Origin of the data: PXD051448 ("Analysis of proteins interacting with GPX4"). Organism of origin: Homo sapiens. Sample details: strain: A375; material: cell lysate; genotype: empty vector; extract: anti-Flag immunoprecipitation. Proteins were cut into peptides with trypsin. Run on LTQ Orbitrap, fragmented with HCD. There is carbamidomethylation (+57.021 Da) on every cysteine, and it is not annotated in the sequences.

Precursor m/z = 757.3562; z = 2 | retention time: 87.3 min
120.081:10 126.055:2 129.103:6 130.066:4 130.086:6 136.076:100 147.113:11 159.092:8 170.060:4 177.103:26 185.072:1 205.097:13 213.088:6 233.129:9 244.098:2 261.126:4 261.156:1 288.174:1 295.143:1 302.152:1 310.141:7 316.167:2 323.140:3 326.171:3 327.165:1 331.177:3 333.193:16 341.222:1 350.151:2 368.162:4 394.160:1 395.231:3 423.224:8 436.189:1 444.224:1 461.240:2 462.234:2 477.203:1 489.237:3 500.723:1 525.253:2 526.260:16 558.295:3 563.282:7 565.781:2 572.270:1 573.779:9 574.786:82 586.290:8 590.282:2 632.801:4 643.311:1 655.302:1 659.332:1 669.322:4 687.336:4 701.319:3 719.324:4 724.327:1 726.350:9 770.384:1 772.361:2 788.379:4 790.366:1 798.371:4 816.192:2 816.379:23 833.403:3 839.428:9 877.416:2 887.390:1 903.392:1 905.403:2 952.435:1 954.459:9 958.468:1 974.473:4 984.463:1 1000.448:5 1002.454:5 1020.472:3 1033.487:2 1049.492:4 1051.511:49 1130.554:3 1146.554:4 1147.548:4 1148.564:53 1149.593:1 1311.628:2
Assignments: y5 = 724.33 | y7 +DI = 952.44 | y8 +P = 1049.49 | y9 +P = 1146.55 | b2 +GF = 205.10 | b3 +Y = 368.16 | b7 = 790.37 | b3-H2O = 350.15 | b7-H2O = 772.36 | a2 = 177.10 | int PPD = 310.14 | int PDI = 326.17 | int PPDI = 423.22 | int PDIY = 489.24 | int PPDIY = 586.29 | imm(F) = 120.08 | imm(Y) = 136.08 | imm(W) = 159.09 | y9 M+1 = 1147.55
Peptide matches:
1) GFYPPDIYVEWQ (40%)
Neutral mass: 1512.698 Da